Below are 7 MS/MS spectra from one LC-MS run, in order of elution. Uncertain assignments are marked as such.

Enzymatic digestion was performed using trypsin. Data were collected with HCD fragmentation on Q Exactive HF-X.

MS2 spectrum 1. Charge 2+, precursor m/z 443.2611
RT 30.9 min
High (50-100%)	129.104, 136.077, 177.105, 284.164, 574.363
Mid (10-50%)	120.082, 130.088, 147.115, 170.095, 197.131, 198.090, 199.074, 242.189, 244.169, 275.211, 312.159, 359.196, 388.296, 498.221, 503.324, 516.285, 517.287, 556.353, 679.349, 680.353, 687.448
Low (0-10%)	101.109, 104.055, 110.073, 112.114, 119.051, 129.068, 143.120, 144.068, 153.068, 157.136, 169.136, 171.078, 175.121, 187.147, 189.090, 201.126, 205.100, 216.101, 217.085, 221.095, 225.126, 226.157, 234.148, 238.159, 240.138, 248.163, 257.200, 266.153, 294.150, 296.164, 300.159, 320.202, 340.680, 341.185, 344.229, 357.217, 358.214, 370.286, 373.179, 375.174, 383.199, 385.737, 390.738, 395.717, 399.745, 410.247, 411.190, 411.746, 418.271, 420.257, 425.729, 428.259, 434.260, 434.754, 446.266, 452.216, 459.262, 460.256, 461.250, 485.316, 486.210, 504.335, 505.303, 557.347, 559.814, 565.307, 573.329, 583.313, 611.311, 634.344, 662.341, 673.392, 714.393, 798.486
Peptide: DT[Dehydrated]IADLKK
Reliability: 0.55
Competing matches: D[Dehydrated]TIADLKK (confidence 0.35)
Too few site-determining ions to place the modification firmly.
Measured neutral mass: 884.508 Da
Assigned peaks (best match): 101.109 -> immonium K, 129.104 -> y1-H2O, 130.088 -> y1-NH3, 147.115 -> y1, 171.078 -> a2, 199.074 -> b2, 257.200 -> y2-H2O, 275.211 -> y2, 284.164 -> a3, 294.150 -> b3-H2O, 300.159 -> IAD internal, 312.159 -> b3, 344.229 -> y6++, 357.217 -> DLK internal, 370.286 -> y3-H2O, 383.199 -> b4, 388.296 -> y3, 428.259 -> ADLK internal, 434.260 -> p-H2O++, 485.316 -> y4-H2O, 498.221 -> b5, 503.324 -> y4, 556.353 -> y5-H2O, 574.363 -> y5, 583.313 -> a6, 611.311 -> b6, 687.448 -> y6

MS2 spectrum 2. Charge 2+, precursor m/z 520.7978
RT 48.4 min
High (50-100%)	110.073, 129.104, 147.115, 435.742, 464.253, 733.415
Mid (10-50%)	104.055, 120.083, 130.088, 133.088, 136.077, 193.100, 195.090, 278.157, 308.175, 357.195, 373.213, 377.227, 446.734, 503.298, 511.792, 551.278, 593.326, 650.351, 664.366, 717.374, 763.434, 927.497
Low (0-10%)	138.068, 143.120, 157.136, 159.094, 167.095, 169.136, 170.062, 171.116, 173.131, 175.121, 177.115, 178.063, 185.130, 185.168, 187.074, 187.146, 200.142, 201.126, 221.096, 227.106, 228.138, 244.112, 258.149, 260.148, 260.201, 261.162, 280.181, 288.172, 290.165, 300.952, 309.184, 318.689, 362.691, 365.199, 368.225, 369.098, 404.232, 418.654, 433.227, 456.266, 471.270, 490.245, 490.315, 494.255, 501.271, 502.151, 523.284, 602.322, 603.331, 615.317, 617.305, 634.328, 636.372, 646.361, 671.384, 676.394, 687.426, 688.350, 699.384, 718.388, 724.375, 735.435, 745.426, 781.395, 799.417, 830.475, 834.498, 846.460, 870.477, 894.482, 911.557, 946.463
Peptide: IGHGWLVMK
Reliability: 0.99
Mass error: +16.6 ppm
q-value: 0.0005
Measured neutral mass: 1039.581 Da
Assigned peaks: 104.055 -> immonium M, 110.073 -> immonium H, 129.104 -> y1-H2O, 130.088 -> y1-NH3, 143.120 -> a2, 147.115 -> y1, 159.094 -> immonium W, 167.095 -> GH-CO internal, 171.116 -> b2, 195.090 -> GH internal, 244.112 -> GW internal, 260.148 -> y2-H2O, 278.157 -> y2, 280.181 -> a3, 290.165 -> b3-H2O, 308.175 -> b3, 357.195 -> GWL internal, 365.199 -> b4, 373.213 -> b7-H2O++, 377.227 -> y3, 435.742 -> y7++, 456.266 -> GWLV internal, 464.253 -> y8++, 490.315 -> y4, 494.255 -> HGWL internal, 511.792 -> p-H2O++, 523.284 -> a5, 551.278 -> b5, 636.372 -> a6, 664.366 -> b6, 676.394 -> y5, 733.415 -> y6, 735.435 -> a7, 745.426 -> b7-H2O, 763.434 -> b7, 870.477 -> y7, 894.482 -> b8, 927.497 -> y8

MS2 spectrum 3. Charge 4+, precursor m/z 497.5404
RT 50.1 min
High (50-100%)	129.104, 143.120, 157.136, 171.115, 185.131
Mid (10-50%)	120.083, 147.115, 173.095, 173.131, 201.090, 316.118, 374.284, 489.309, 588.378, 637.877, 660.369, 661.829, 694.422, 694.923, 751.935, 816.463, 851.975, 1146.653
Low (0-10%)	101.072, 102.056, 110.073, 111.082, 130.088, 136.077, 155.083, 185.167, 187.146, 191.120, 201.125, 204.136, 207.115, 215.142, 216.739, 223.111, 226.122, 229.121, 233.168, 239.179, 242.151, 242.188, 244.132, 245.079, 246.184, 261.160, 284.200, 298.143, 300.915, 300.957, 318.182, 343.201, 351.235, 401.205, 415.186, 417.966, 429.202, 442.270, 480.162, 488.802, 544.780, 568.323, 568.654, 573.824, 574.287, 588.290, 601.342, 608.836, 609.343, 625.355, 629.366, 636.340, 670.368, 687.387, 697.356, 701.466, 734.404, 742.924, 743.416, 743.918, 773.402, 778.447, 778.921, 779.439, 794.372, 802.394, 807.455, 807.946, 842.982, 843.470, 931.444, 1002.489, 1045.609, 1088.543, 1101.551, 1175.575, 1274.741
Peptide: LAVAEDIKTTQDLVDKVK with an M+1 precursor
Reliability: 0.99
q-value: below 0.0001
Measured neutral mass: 1986.132 Da (M+1 peak)
Assigned peaks: 101.072 -> immonium Q, 102.056 -> immonium E, 129.104 -> y1-H2O, 130.088 -> y1-NH3, 147.115 -> y1, 157.136 -> a2, 185.131 -> b2, 242.151 -> AVA internal, 246.184 -> y2, 284.200 -> b3, 316.118 -> AED internal, 343.201 -> VDK internal, 351.235 -> y6++, 374.284 -> y3, 415.186 -> VAED internal, 429.202 -> AEDI internal, 442.270 -> VDKV internal, 489.309 -> y4, 568.323 -> y15+++, 568.654 -> y15+++ M+1, 573.824 -> y10++, 588.378 -> y5, 601.342 -> y16+++, 629.366 -> y11-NH3++, 637.877 -> y11++, 694.422 -> y12++, 694.923 -> y12++ M+1, 701.466 -> y6, 742.924 -> y13-H2O++, 743.416 -> y13-NH3++, 743.918 -> y13-NH3++ M+1, 751.935 -> y13++, 807.455 -> y14-H2O++, 807.946 -> y14-NH3++, 816.463 -> y14++, 843.470 -> y15-NH3++, 851.975 -> y15++, 1045.609 -> y9, 1146.653 -> y10, 1274.741 -> y11

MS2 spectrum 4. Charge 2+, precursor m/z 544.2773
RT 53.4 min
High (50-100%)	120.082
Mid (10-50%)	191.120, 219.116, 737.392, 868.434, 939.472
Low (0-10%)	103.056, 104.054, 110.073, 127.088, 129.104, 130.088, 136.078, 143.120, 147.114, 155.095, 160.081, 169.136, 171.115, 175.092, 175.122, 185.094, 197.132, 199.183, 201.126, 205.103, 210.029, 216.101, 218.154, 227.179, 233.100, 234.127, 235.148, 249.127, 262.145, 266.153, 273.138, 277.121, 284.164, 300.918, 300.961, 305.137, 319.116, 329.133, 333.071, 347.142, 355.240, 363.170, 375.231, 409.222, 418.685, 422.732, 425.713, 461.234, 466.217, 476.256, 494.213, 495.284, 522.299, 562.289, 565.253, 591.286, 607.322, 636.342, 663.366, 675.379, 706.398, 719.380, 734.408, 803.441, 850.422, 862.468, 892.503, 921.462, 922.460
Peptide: FAMTNFLDK with an M+1 precursor
Reliability: 0.99
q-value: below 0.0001
Protein: LacI family DNA-binding transcriptional regulator (KII88_05945, A0AB35FZA5)
Measured neutral mass: 1086.540 Da (M+1 peak)
Assigned peaks: 104.054 -> immonium M, 120.082 -> immonium F, 129.104 -> y1-H2O, 130.088 -> y1-NH3, 147.114 -> y1, 191.120 -> a2, 205.103 -> MT-CO internal, 216.101 -> TN internal, 219.116 -> b2, 233.100 -> MT internal, 262.145 -> y2, 329.133 -> MTN-H2O internal, 347.142 -> MTN internal, 363.170 -> TNF internal, 375.231 -> y3, 425.713 -> y7-H2O++, 461.234 -> y8-H2O++, 476.256 -> TNFL internal, 494.213 -> MTNF internal, 522.299 -> y4, 565.253 -> b5, 636.342 -> y5, 719.380 -> y6-H2O, 737.392 -> y6, 850.422 -> y7-H2O, 868.434 -> y7, 921.462 -> y8-H2O, 922.460 -> y8-H2O M+1, 939.472 -> y8

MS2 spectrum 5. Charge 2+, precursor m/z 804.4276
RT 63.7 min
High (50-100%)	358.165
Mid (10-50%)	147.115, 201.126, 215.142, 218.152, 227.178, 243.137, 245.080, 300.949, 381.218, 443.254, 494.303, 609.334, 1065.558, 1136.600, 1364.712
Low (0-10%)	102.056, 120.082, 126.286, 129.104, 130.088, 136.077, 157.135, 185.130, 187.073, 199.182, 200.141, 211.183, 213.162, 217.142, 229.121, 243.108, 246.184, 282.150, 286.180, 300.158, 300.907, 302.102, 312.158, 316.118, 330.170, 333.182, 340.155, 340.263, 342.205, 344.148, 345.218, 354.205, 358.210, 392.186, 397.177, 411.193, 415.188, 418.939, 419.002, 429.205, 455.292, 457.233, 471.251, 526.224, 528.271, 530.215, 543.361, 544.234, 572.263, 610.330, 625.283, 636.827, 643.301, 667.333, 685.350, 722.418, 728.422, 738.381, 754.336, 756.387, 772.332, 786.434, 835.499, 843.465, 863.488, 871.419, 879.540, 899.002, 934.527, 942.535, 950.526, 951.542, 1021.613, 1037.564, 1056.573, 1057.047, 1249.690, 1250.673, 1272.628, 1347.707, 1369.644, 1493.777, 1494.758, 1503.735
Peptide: IEDIADDLLDLYAK with an M+1 precursor
Reliability: 0.99
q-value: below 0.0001
Protein: Transcription-repair-coupling factor (mfd, A0AB35G2F6)
Measured neutral mass: 1606.841 Da (M+1 peak)
Assigned peaks: 102.056 -> immonium E, 129.104 -> y1-H2O, 130.088 -> y1-NH3, 136.077 -> immonium Y, 147.115 -> y1, 157.135 -> IA-CO internal, 185.130 -> IA internal, 187.073 -> AD internal, 199.182 -> LL-CO internal, 200.141 -> y2-H2O, 201.126 -> y2-NH3, 215.142 -> a2, 218.152 -> y2, 227.178 -> LL internal, 229.121 -> DI internal, 243.137 -> b2, 245.080 -> ED internal, 300.158 -> DIA internal, 302.102 -> ADD internal, 330.170 -> a3, 340.155 -> b3-H2O, 342.205 -> DLL internal, 344.148 -> DDL internal, 358.165 -> b3, 381.218 -> y3, 392.186 -> DLY internal, 415.188 -> DIAD internal, 429.205 -> EDIA internal, 443.254 -> a4, 455.292 -> LLDL internal, 457.233 -> DDLL internal, 471.251 -> b4, 494.303 -> y4, 609.334 -> y5, 722.418 -> y6, 738.381 -> y13-H2O++, 754.336 -> b7-H2O, 835.499 -> y7, 950.526 -> y8, 1065.558 -> y9, 1136.600 -> y10, 1249.690 -> y11, 1364.712 -> y12

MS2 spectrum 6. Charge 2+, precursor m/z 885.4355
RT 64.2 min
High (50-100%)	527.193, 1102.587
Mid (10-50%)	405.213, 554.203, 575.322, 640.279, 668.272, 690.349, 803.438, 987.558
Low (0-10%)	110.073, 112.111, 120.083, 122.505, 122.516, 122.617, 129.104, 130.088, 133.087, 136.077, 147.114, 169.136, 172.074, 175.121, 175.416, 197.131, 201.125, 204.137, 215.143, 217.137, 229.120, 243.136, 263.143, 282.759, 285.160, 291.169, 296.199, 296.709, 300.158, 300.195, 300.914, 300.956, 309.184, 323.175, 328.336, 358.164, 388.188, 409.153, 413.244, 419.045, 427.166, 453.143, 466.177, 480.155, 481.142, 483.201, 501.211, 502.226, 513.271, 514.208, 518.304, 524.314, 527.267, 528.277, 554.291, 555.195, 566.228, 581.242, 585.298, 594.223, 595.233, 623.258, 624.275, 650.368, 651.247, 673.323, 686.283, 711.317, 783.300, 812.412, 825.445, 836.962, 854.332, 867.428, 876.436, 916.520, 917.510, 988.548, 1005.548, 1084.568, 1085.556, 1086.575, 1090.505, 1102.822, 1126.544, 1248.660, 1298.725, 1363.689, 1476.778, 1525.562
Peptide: GNLMDIDAIIDGLNSGK and an aluminium ion in place of three protons (+23.958 Da), position not fixed by the fragments
Reliability: 0.90
Measured neutral mass: 1768.856 Da
Assigned peaks: 129.104 -> y1-H2O, 130.088 -> y1-NH3, 147.114 -> y1, 172.074 -> b2, 201.125 -> ID-CO internal, 204.137 -> y2, 229.120 -> ID internal, 285.160 -> b3, 291.169 -> y3, 300.158 -> IDA internal, 388.188 -> y4-NH3, 405.213 -> y4, 413.244 -> IDAI internal, 518.304 -> y5, 575.322 -> y6, 640.279 -> a6, 651.247 -> b6-NH3, 668.272 -> b6, 673.323 -> y7-NH3, 690.349 -> y7, 783.300 -> b7, 803.438 -> y8, 854.332 -> b8, 916.520 -> y9, 987.558 -> y10, 1084.568 -> y11-H2O, 1085.556 -> y11-NH3, 1102.587 -> y11

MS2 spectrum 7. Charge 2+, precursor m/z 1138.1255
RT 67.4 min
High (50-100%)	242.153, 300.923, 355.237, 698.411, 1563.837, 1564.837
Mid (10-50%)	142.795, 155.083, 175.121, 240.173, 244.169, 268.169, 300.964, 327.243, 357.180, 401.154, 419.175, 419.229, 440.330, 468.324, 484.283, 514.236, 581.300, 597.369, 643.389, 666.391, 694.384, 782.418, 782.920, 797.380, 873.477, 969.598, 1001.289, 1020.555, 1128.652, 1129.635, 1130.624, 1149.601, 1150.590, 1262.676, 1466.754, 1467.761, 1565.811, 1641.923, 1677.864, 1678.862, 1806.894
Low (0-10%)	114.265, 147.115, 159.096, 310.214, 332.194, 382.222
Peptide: IGALIENPGFLEFETGLANLR with an M+1 precursor
Reliability: 0.99
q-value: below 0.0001
Measured neutral mass: 2274.236 Da (M+1 peak)
Assigned peaks: 175.121 -> y1, 242.153 -> b3, 327.243 -> a4, 355.237 -> b4, 357.180 -> IEN internal, 440.330 -> a5, 468.324 -> b5, 597.369 -> b6, 643.389 -> y6, 694.384 -> b7-NH3, 782.418 -> y14++, 782.920 -> y14++ M+1, 873.477 -> y8, 1020.555 -> y9, 1149.601 -> y10, 1262.676 -> y11, 1466.754 -> y13, 1467.761 -> y13 M+1, 1563.837 -> y14, 1564.837 -> y14 M+1, 1677.864 -> y15, 1678.862 -> y15 M+1, 1806.894 -> y16